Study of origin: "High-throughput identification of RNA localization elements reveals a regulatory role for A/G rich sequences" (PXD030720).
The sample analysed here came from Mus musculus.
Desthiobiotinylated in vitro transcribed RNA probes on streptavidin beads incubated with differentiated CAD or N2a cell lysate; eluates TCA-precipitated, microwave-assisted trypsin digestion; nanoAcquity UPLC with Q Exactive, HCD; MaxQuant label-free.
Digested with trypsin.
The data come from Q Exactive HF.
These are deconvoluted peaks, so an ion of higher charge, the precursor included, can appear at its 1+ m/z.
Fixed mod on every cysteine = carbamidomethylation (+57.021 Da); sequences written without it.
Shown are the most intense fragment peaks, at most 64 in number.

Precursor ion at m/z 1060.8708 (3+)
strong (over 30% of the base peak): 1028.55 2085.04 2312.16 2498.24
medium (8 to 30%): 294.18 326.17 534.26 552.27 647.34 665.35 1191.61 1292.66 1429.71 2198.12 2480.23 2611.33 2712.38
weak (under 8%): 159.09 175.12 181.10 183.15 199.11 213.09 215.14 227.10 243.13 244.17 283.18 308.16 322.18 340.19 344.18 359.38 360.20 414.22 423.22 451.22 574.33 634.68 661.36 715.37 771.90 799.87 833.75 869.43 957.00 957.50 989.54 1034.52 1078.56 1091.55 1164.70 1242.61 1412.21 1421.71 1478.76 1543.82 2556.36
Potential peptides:
#1 EPIETLWNLGDQELLHTYPGNVSTIQGR	very strong, 99%
Modifications: none; Formula: C141H218N38O46; Theoretical neutral mass: 3179.5887 Da; Precursor mass error: +0.6 ppm; Share of listed intensity explained: 83%; Backbone bonds with an ion: 18 of 27; Measured neutral mass: 3179.591 Da
Marked peaks:
y22 2498.24
y21 2312.16
y19 2085.04
y10 1028.55
y23 2611.33
y20 2198.12
y12 1292.66
y13 1429.71
b5-18 552.27
y11 1191.61
y24 2712.38
y22-18 2480.23
b6-18 665.35
int(IET-18) 326.17
int(IE) 243.13
y17^2+ isotope 957.50
y6 661.36
b3 340.19
b4-18 451.22
y17^2+ 957.00
b3-18 322.18
int(IET) 344.18
a2 199.11
W immonium 159.09
int(TL) 215.14
y25-18^2+ 1412.21
y13^2+ 715.37
b9-18 1078.56
y5 574.33
b7 869.43
y14^2+ 771.90
int(LWN) 414.22
y3 360.20
b2 227.10
y1 175.12